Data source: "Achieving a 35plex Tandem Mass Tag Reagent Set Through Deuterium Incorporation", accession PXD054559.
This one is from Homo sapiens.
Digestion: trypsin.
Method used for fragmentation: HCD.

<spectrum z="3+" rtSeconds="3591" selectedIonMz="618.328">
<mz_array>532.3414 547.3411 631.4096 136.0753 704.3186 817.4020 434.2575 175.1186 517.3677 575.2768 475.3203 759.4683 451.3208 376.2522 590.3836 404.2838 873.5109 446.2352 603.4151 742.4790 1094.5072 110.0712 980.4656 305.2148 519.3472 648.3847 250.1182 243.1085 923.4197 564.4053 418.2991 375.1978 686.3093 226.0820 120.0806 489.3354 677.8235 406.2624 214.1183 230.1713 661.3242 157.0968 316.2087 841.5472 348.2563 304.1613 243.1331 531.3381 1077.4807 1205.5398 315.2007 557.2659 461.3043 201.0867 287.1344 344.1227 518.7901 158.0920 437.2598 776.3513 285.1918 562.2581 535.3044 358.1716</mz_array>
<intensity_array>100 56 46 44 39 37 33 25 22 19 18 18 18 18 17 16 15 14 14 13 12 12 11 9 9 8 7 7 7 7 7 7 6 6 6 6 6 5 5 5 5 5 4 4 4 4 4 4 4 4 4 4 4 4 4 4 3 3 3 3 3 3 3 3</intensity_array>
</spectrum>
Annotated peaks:
  175.12 y1
  304.16 y2
  375.20 y3
  446.24 y4
  575.28 y5
  704.32 y6
  817.40 y7
  980.47 y8
  1094.51 y9
  661.32 y11^2
  376.25 b1
  475.32 b2
  532.34 b3
  631.41 b4
  759.47 b5
  873.51 b6
  158.09 y1-17
  287.13 y2-17
  358.17 y3-17
  557.27 y5-18
  686.31 y6-18
  1077.48 y9-17
  1205.54 y10-17
  348.26 a1
  603.42 a4
  157.10 internal VG
  201.09 internal EA
  243.11 internal QN
  243.13 internal LE
  136.08 imm. Y
  305.21 intact tag
Match: [TMTpro]-AVGVQNYLEEAAER (0.99)
Modified residues: a TMTpro tag on the N-terminus; Share of listed intensity explained: 62%; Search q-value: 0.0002; Protein match: tRNA pseudouridine synthase-like 1 (PUSL1, Q8N0Z8); Residues: 37-50; Precursor neutral mass: 1851.962 Da; Order not fixed by the main ion series: none